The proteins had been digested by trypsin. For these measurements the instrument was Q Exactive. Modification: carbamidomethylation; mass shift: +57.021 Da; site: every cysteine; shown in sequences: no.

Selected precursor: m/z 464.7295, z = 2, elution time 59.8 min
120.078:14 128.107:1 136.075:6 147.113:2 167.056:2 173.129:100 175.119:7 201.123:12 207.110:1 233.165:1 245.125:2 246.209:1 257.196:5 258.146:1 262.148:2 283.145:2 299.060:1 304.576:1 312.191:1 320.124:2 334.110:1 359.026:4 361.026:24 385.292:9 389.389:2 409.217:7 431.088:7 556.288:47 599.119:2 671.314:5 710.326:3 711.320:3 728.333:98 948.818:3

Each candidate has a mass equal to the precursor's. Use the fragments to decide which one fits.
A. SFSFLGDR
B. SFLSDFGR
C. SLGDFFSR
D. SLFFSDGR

Best fit: C
Matching b and y ions: 1 for A, 1 for B, 8 for C and 3 for D.

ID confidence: 0.99
Peak labels:
  120.078 imm F
  173.129 a2
  175.119 y1
  201.123 b2
  245.125 y2-17
  258.146 b3
  262.148 y2
  320.124 int(GDF)
  409.217 y3
  556.288 y4
  671.314 y5
  710.326 y6-18
  711.320 y6-17
  728.333 y6